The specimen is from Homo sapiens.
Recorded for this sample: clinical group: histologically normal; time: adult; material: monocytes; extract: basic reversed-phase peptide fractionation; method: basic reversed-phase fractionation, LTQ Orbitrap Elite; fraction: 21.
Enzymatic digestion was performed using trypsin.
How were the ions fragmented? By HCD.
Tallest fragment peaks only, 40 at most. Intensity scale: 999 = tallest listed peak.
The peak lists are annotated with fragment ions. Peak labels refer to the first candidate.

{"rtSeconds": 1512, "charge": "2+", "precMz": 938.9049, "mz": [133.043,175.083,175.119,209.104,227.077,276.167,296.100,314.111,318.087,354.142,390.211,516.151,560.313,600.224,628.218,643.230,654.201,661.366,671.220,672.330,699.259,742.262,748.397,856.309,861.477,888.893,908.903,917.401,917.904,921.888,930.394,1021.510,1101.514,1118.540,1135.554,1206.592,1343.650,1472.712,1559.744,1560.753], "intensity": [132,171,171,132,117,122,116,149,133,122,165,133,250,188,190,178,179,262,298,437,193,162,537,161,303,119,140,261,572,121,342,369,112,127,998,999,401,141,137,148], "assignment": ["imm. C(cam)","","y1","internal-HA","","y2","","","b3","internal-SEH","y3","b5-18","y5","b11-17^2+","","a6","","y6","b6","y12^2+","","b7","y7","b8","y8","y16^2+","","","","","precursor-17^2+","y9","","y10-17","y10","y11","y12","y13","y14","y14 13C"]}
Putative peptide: (carb)-GGC(cam)SEHANC(cam)LSTGLNTR
Certainty: firm
Mods: carbamylation on the N-terminus, carbamidomethylation on C3 and carbamidomethylation on C9 | Chemical formula: C71H117N27O29S2 | Precursor error: +0.0 ppm | Bond coverage: 14 of 16 | Protein: Stabilin-1 (STAB1, Q9NY15) | Position in protein: 2142-2158 | Protein's organism: Homo sapiens | Residues the ladder does not order: G2-C3, G13-L14